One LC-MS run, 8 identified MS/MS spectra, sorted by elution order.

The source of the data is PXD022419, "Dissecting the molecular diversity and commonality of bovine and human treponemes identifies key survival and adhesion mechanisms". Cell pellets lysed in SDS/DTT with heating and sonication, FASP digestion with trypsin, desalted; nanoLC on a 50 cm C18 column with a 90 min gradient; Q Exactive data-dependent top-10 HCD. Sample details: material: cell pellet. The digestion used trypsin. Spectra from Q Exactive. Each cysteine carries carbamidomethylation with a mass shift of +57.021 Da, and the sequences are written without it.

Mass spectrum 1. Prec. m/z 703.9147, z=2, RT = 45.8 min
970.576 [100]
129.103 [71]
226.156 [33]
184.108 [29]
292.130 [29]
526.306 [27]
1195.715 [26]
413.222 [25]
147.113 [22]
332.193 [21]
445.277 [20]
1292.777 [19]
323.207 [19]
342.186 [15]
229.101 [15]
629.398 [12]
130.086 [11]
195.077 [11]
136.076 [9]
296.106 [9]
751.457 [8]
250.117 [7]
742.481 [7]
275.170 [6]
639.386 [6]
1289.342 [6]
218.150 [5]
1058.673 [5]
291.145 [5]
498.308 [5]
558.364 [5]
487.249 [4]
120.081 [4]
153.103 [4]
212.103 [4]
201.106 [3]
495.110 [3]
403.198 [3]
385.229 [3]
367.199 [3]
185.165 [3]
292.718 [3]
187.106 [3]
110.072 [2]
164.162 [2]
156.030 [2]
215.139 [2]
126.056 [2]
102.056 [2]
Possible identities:
#1 NPPKPMIAIIGGAK - high, 99%
Elemental formula: C64H111N17O16S
Intensity explained: 85%
Order not shown by the fragments: P3-K4, P5-M6
Peak annotations:
129.103,y1-H2O
130.086,y1-NH3
147.113,y1
184.108,a2
195.077,b2-NH3
201.106,internal PM-CO
212.103,b2
218.150,y2
226.156,internal PK
229.101,internal PM
275.170,y3
291.145,b3-H2O
292.130,b3-NH3
323.207,internal PPK
332.193,y4
342.186,internal PMI
413.222,internal PMIA
445.277,y5
526.306,internal PMIAI
558.364,y6
629.398,y7
639.386,internal PMIAII
742.481,y8
970.576,y10
1195.715,y12
1292.777,y13

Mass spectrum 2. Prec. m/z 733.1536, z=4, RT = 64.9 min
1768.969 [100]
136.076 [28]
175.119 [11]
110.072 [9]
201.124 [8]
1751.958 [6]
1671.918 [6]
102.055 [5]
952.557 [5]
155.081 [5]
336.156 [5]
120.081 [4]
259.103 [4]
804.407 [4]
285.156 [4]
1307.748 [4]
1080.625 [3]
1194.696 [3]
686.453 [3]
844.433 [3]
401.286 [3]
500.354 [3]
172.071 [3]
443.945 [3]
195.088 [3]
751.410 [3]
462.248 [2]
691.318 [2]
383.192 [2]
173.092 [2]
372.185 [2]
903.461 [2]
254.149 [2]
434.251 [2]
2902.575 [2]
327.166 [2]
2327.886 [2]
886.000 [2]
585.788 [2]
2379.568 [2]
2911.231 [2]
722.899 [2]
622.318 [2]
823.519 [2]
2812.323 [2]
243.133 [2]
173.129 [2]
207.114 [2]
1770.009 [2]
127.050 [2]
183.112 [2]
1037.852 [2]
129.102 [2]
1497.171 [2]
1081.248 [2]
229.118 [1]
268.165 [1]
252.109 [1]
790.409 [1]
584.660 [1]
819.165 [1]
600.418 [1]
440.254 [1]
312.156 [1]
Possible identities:
#1 LSNGIEVTAYIPGIGHNLQEHSVVLIR - high, 99%
Elemental formula: C131H213N37O39
Intensity explained: 78%
Order not shown by the fragments: L1-S2, N3-G4, I5-I11, G13-I14, N17-L18, S22-V23
Peak annotations:
102.055,E immonium
110.072,H immonium
136.076,Y immonium
155.081,internal PG
172.071,internal NG
173.092,internal TA
173.129,a2
175.119,y1
183.112,b2-H2O
195.088,internal GH
201.124,b2
229.118,internal EV
243.133,internal IE
252.109,internal HN
259.103,internal SNG
268.165,internal IPG
285.156,internal NGI
336.156,internal TAY
372.185,b4
401.286,y3
462.248,internal PGIGH
500.354,y4
686.453,y6
722.899,y12++
751.410,y13++
823.519,y7
952.557,y8
1080.625,y9
1307.748,y11
1671.918,y15
1751.958,y16-NH3
1768.969,y16

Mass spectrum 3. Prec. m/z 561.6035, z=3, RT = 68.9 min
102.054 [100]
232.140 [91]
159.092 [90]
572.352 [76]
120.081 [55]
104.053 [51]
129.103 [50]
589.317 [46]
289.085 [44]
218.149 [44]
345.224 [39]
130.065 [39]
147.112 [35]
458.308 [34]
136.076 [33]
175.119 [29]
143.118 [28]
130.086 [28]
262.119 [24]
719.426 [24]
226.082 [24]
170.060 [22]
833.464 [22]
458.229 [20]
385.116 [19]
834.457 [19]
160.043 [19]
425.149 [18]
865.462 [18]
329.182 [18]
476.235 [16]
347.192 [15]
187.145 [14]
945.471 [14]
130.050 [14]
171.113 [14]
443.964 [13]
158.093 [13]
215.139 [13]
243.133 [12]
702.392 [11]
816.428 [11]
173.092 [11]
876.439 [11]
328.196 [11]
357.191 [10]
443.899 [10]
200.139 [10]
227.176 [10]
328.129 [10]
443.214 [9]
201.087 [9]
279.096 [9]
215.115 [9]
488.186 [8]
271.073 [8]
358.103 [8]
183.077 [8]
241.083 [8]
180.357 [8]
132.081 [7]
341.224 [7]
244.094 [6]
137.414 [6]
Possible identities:
#1 WSSYDAAEALLEEAK - fairly high, 90%
Elemental formula: C75H111N17O27
Intensity explained: 33%
Order not shown by the fragments: W1-L10
Peak annotations:
102.054,E immonium
129.103,y1-H2O
130.086,y1-NH3
136.076,Y immonium
147.112,y1
159.092,W immonium
200.139,y2-H2O
218.149,y2
329.182,y3-H2O
347.192,y3
443.214,internal LEEA
476.235,y4
589.317,y5

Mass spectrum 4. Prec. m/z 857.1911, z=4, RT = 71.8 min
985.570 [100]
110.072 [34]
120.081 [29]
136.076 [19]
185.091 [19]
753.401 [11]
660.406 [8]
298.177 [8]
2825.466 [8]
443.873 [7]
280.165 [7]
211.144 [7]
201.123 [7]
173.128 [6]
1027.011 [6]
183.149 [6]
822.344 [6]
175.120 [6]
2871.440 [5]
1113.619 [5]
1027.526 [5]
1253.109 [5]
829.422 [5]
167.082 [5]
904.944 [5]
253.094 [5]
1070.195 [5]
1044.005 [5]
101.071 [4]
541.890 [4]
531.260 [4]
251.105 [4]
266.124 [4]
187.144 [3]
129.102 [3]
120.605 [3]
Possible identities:
#1 IPSIYVFTHDSIFVGEDGPTHQPVETLASLR - fairly high, 90%
Elemental formula: C156H237N39O48
Intensity explained: 81%
Order not shown by the fragments: I1-P2, I4-T8, H9-I12, F13-D17, G18-H21, P23-E25, T26-L30
Peak annotations:
101.071,Q immonium
110.072,H immonium
120.081,F immonium
136.076,Y immonium
167.082,internal PS-H2O
173.128,internal SI-CO
175.120,y1
183.149,a2
185.091,internal PS
201.123,internal SI
211.144,b2
253.094,internal HD
266.124,internal HQ
280.165,b3-H2O
298.177,b3
660.406,y6
753.401,y14++
985.570,y9
1027.011,y19++
1113.619,y10
1253.109,y23++

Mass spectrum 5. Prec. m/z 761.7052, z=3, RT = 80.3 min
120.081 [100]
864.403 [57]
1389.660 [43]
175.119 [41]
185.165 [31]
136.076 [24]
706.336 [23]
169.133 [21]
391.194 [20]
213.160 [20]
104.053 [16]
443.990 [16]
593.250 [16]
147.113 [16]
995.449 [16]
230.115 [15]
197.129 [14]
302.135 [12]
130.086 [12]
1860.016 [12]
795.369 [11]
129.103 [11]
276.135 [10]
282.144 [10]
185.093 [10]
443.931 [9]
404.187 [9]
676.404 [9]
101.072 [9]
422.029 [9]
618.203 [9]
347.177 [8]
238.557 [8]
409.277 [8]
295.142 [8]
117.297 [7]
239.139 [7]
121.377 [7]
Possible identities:
#1 SDVFFQAVPPSIMSALSDTDR - fairly high, 90%
Elemental formula: C100H155N25O34S
Intensity explained: 64%
Order not shown by the fragments: S1-V3, F4-A7, P9-I12, S14-A15, S17-D18, T19-D20
Peak annotations:
101.072,Q immonium
104.053,M immonium
120.081,F immonium
169.133,internal VP-CO
175.119,y1
185.093,internal PS
197.129,internal VP
276.135,internal FQ
282.144,internal PPS
295.142,internal FF
302.135,b3
391.194,y3
593.250,y5
706.336,y6
795.369,b7
864.403,y8
995.449,y9
1389.660,y13

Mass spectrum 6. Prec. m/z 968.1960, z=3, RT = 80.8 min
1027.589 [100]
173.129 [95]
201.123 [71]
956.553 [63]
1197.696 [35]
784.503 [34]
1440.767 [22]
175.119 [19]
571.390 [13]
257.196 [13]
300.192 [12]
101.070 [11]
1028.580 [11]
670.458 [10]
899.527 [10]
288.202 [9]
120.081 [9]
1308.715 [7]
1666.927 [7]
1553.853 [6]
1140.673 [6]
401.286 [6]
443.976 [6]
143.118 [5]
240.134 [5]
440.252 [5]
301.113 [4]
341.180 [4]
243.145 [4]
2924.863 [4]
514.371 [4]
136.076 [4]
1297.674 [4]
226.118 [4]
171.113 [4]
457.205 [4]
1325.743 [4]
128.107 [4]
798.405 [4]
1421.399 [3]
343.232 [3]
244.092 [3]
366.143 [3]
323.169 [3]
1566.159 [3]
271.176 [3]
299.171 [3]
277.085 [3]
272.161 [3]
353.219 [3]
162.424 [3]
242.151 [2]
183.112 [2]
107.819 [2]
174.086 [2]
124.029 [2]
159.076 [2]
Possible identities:
#1 TVVTGIEM(+15.99)FNKLLDQGIAGDNVGLLLR - high, 99%
Elemental formula: C128H216N34O40S
Intensity explained: 88%
Order not shown by the fragments: T1-V2, T4-M8, F9-K11
Peak annotations:
101.070,Q immonium
120.081,F immonium
143.118,internal GI-CO
159.076,internal TG
171.113,internal GI
173.129,a2
175.119,y1
183.112,b2-H2O
201.123,b2
242.151,internal GIA
243.145,internal NK
244.092,internal DQ
271.176,y2-NH3
272.161,internal TGI
277.085,internal EM(+15.99)
288.202,y2
299.171,internal QGI
300.192,b3
301.113,internal DQG
401.286,y3
440.252,b5-H2O
514.371,y4
571.390,y5
670.458,y6
784.503,y7
899.527,y8
956.553,y9
1027.589,y10
1028.580,y19++
1140.673,y11
1197.696,y12
1308.715,y13-NH3
1325.743,y13
1440.767,y14
1553.853,y15
1666.927,y16

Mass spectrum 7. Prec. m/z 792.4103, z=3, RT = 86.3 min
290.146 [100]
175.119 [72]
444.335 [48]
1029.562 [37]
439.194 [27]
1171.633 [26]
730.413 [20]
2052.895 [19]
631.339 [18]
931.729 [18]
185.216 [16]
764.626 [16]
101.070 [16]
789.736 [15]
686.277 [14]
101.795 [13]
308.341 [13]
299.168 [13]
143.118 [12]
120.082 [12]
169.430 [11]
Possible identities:
#1 EAANALYTELQAAGIEVLLDDR - fairly high, 90%
Elemental formula: C103H167N27O37
Intensity explained: 59%
Order not shown by the fragments: E1-Q11, G14-E16, L18-D20
Peak annotations:
101.070,Q immonium
175.119,y1
290.146,y2
439.194,b5-H2O
631.339,y5
730.413,y6
1029.562,y9
1171.633,y11

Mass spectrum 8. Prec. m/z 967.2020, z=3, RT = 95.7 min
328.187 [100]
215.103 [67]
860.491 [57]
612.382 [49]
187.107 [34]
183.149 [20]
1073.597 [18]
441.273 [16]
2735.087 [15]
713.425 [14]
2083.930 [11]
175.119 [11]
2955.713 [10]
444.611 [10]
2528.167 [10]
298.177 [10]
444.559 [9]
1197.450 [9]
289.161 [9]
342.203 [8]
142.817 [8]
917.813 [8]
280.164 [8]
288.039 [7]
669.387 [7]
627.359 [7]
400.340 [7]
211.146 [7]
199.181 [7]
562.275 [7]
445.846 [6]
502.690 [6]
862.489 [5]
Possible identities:
#1 DVLLLDVTPLSLGIETM(+15.99)GGVFTPLINR - fairly high, 90%
Elemental formula: C131H219N31O40S
Intensity explained: 74%
Order not shown by the fragments: D1-V2, L5-D6, V7-M17, G18-V20, P23-I25
Peak annotations:
175.119,y1
183.149,internal PL-CO
187.107,a2
211.146,internal PL
215.103,b2
289.161,y2
298.177,y5-NH3++
328.187,b3
342.203,internal LLD
441.273,b4
612.382,y5
669.387,b6
713.425,y6
860.491,y7
1073.597,y10